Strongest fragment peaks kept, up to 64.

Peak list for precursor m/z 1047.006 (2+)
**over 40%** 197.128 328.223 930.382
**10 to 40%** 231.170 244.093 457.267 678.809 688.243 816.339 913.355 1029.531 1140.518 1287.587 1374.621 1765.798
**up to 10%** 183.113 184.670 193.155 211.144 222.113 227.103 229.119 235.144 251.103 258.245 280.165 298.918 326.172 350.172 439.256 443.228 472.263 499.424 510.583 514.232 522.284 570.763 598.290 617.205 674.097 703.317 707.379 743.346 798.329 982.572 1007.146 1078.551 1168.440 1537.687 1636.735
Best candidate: NEEEDAKNPLFSYVEPVL - 99%
Formula: C94H141N21O33
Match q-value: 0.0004
Order not fixed by the main ion series: N1-E2, E3-D5, P9-L10, V17-L18
Marked peaks:
- internal PV, 197.128
- internal PL, 211.144
- internal EP, 227.103
- internal VE, 229.119
- y2, 231.170
- b2, 244.093
- internal SY, 251.103
- internal VEP, 326.172
- y3, 328.223
- internal SYV, 350.172
- y4-H2O, 439.256
- y4, 457.267
- b10^2, 570.763
- b5, 617.205
- b12-H2O^2, 678.809
- b6, 688.243
- internal PLFSYV, 707.379
- b7-H2O, 798.329
- b7, 816.339
- b8-NH3, 913.355
- b8, 930.382
- b10, 1140.518
- b11, 1287.587
- b12, 1374.621
- b13, 1537.687
- b15, 1765.798

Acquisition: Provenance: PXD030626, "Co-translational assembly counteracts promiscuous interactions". The sample originates from Saccharomyces cerevisiae. Sample details: material: affinity pull-down eluate. Enzyme used for proteolysis: trypsin. Note that the instrument was Orbitrap Fusion Lumos. Processing: isotope clusters collapsed and converted to charge 1; other peaks left as measured.